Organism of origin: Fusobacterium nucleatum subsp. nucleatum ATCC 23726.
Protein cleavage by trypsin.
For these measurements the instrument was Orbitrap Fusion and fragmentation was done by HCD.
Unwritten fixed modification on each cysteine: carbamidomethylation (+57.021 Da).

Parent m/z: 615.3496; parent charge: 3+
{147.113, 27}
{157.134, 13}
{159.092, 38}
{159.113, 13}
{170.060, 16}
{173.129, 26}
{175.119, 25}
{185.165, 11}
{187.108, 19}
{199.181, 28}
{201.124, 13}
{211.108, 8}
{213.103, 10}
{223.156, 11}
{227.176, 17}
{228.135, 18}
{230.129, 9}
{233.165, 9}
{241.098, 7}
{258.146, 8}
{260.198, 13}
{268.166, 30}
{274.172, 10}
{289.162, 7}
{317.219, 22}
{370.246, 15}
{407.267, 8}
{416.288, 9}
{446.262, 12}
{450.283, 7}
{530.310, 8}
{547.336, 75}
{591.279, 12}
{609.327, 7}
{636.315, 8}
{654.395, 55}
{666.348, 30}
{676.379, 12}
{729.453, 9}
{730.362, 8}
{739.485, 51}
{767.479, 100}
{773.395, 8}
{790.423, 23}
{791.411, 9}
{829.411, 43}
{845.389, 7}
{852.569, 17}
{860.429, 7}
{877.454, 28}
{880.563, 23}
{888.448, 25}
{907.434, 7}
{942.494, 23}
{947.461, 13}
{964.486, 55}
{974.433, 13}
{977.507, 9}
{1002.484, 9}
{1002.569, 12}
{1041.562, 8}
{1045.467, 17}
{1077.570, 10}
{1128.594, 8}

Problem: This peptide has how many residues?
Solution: 16 amino acid residues.

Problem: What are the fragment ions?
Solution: [(767.479, "b7"), (547.336, "y4"), (964.486, "y8"), (654.395, "b6"), (739.485, "a7"), (877.454, "y7"), (175.119, "y1"), (790.423, "y6"), (880.563, "b8"), (852.569, "a8"), (947.461, "y8-17"), (676.379, "y5"), (185.165, "a2"), (274.172, "y4^2"), (1077.570, "y9"), (530.310, "y4-17"), (773.395, "y6-17"), (450.283, "y3"), (860.429, "y7-17")]

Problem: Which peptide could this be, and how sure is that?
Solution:
1. VLRDLGLLSSNEPFKR: very high, 99%
Probable co-eluting peptide: VSVLYGYEGLK (2+), giving y1 147.113, b2 187.108, y2 260.198, y3 317.219, y4 446.262, y5 609.327, y6 666.348, y7 829.411, y8 942.494, y9 1041.562, y10 1128.594